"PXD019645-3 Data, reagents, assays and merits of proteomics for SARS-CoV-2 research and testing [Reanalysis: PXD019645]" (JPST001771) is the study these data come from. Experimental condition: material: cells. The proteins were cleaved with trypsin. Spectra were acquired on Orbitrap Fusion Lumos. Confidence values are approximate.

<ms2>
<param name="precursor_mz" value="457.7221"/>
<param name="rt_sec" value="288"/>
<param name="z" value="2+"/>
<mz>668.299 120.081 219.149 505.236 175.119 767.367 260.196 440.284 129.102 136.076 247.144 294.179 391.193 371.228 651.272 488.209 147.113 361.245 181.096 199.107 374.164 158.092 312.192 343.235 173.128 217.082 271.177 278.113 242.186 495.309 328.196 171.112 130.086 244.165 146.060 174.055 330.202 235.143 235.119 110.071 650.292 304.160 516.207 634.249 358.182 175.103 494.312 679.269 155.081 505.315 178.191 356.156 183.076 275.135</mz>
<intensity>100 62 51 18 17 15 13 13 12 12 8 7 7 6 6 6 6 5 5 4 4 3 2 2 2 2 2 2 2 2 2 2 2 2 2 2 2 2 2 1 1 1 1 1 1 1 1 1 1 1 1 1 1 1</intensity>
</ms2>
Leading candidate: FVYNSER (prob. 99%)
Elemental formula: C41H59N11O13 | Calculated monoisotopic mass: 913.4294 Da | Explained intensity: 73% | Cleavages seen: 6 of 6 | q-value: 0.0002 | Precursor neutral mass: 913.430 Da | Order not shown by the fragments: none
Ion assignments: y1 175.119, y2 304.160, y3 391.193, y4 505.236, y5 668.299, y6 767.367, b2 247.144, y1-NH3 158.092, y3-NH3 374.164, y4-NH3 488.209, y5-H2O 650.292, y5-NH3 651.272, a2 219.149, SE internal 217.082, YN internal 278.113, imm. F 120.081, imm. Y 136.076